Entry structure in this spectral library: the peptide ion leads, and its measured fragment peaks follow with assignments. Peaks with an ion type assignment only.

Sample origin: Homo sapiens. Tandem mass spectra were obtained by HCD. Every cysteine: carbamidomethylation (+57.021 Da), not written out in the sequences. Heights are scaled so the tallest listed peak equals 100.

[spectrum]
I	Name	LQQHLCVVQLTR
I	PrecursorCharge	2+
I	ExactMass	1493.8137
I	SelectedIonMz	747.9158
110.072: 19.7 H immonium
175.118: 33.5 y1
215.139: 9.8 internal LT
225.124: 10.9 b2-NH3
242.150: 50.7 b2
370.208: 18.9 b3
507.264: 19.1 b4
563.310: 49.1 y9 2+
616.376: 25.5 y5
618.335: 40.0 y10-H2O 2+
618.834: 48.3 y10-NH3 2+
620.352: 9.5 b5
682.361: 22.6 y11-H2O 2+
682.861: 24.9 y11-NH3 2+
715.447: 11.2 y6
739.398: 10.2 prec-NH3 2+
875.477: 100.0 y7
988.561: 91.8 y8
1125.626: 64.4 y9
1253.666: 30.8 y10
Estimated confidence: 99%

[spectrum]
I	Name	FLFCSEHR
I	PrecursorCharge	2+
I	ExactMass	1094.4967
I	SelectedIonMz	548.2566
86.097: 35.4 L/I immonium
110.072: 9.0 H immonium
120.081: 100.0 F immonium
133.043: 3.3 C(cam) immonium
175.119: 14.9 y1
233.165: 65.6 a2
261.159: 26.1 b2
280.111: 1.9 internal FC-CO
308.107: 6.8 internal FC
312.178: 14.0 y2
344.645: 5.9 y5 2+
418.179: 14.8 y6 2+
441.221: 3.4 y3
474.720: 8.7 y7 2+
528.254: 16.3 y4
688.281: 26.5 y5
835.351: 41.1 y6
948.429: 4.5 y7
Estimated confidence: 99%

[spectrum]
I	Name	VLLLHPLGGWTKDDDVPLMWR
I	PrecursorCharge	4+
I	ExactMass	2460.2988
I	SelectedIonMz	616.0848
110.072: 37.6 H immonium
159.092: 8.4 W immonium
175.120: 12.6 y1
183.150: 20.5 internal PL-CO
185.166: 55.1 a2
211.145: 9.6 internal PL
213.161: 26.7 b2
251.151: 15.8 internal LH
326.244: 9.1 b3
351.693: 39.0 y5 2+
361.199: 10.7 y2
364.235: 35.5 internal LLH
492.240: 34.1 y3
576.388: 10.5 b5
605.325: 33.7 y4
675.003: 11.1 y17 3+
702.378: 100.0 y5
788.085: 11.2 y20 3+
801.447: 19.0 y6
830.937: 23.6 b15 2+
838.407: 10.1 y14 2+
916.475: 9.6 y7
943.471: 66.9 y16 2+
1031.502: 8.8 y8
1146.527: 17.8 y9
Estimated confidence: 99%

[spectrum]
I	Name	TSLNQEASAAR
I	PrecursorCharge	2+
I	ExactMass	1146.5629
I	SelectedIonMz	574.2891
84.045: 20.0 E-H2O immonium
86.097: 100.0 L/I immonium
101.071: 20.9 Q immonium
161.092: 26.3 a2
171.076: 12.0 b2-H2O
173.128: 11.9 internal SL-CO
175.119: 28.9 y1
189.087: 34.1 b2
201.124: 8.2 internal SL
228.134: 20.8 internal LN
243.109: 8.5 internal NQ
284.161: 28.1 b3-H2O
317.193: 9.4 y3
357.682: 10.3 y7-H2O 2+
404.225: 30.8 y4
475.262: 50.1 y5
586.293: 8.8 y6-H2O
604.305: 50.1 y6
715.340: 10.9 y7-NH3
732.363: 42.4 y7
829.373: 12.2 y8-NH3
846.405: 54.3 y8
959.493: 12.2 y9
Estimated confidence: 99%

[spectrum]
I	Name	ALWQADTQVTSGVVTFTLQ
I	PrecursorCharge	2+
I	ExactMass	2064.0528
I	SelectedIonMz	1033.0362
120.080: 34.3 F immonium
130.049: 24.8 y1-NH3
147.076: 100.0 y1
159.091: 51.6 W immonium
215.138: 19.2 internal TL
260.159: 67.1 y2
315.143: 37.2 internal WQ
332.158: 35.9 internal TFT-H2O
350.169: 10.4 internal TFT
361.206: 47.0 y3
499.264: 21.6 b4
508.274: 24.4 y4
609.322: 62.0 y5
708.392: 46.8 y6
864.475: 10.6 y8
914.435: 41.0 b8
951.499: 50.0 y9
1013.503: 78.6 b9
1024.024: 22.7 prec-H2O 2+
1052.558: 34.7 y10
1114.538: 22.1 b10
1240.584: 19.1 b12-H2O
1357.675: 50.3 b13
1456.742: 41.3 b14
1557.788: 10.3 b15
Estimated confidence: 99%

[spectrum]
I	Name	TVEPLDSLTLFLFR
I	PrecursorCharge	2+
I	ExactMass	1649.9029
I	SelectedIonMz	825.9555
120.081: 24.1 F immonium
173.128: 100.0 a2
175.118: 18.9 y1
183.112: 4.6 b2-H2O
183.148: 24.6 internal PL-CO
201.122: 72.6 b2
211.143: 11.0 internal PL
322.186: 15.1 y2
326.169: 20.6 internal VEP
330.164: 42.3 b3
413.201: 7.8 internal PLDS
435.269: 20.8 y3
526.286: 3.7 internal PLDSL
582.335: 30.4 y4
661.375: 95.5 y11 2+
695.420: 17.1 y5
725.897: 38.6 y12 2+
796.467: 49.2 y6
837.425: 3.8 b8-H2O
909.551: 16.9 y7
996.585: 35.4 y8
1111.611: 44.3 y9
1224.698: 13.1 y10
1321.746: 75.3 y11
1450.777: 15.2 y12
Estimated confidence: 99%